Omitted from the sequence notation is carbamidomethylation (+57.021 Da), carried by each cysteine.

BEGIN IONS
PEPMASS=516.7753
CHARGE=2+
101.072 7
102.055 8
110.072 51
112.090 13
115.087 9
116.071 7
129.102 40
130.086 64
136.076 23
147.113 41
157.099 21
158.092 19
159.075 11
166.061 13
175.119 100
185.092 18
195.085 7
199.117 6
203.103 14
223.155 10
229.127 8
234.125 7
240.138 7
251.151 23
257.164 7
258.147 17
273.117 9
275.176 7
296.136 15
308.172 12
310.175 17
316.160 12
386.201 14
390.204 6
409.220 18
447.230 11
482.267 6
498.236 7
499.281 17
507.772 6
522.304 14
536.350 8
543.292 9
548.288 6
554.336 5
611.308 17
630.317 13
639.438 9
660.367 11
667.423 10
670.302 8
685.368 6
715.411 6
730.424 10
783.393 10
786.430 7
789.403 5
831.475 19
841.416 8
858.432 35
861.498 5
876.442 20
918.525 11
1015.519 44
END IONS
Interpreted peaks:
- 175.12: y1
- 660.37: y6
- 789.40: y7
- 876.44: y8
- 543.29: b5
- 630.32: b6
- 858.43: b8
- 158.09: y1-NH3
- 273.12: y2-NH3
- 386.20: y3-NH3
- 507.77: p-H2O++
- 258.15: internal GLS
- 102.06: imm(E)
Proposed peptide: RSEGLSLDR [0.99]
Mods: none
Chemical formula: C41H73N15O16
Calculated monoisotopic mass: 1031.5360 Da
Error: +0.1 ppm
Backbone bonds with an ion: 6 of 8
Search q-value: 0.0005
Neutral mass: 1031.536 Da

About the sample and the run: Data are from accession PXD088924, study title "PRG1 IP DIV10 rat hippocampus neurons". The sample analysed here came from Rattus norvegicus. Sample conditions: material: primary hippocampal neurons, immunoprecipitate; time: 10 days in vitro. Proteolysis was carried out with trypsin. Measurements were performed with Q Exactive HF-X as the instrument. Charge deconvolution was applied to those fragments whose charge was readable.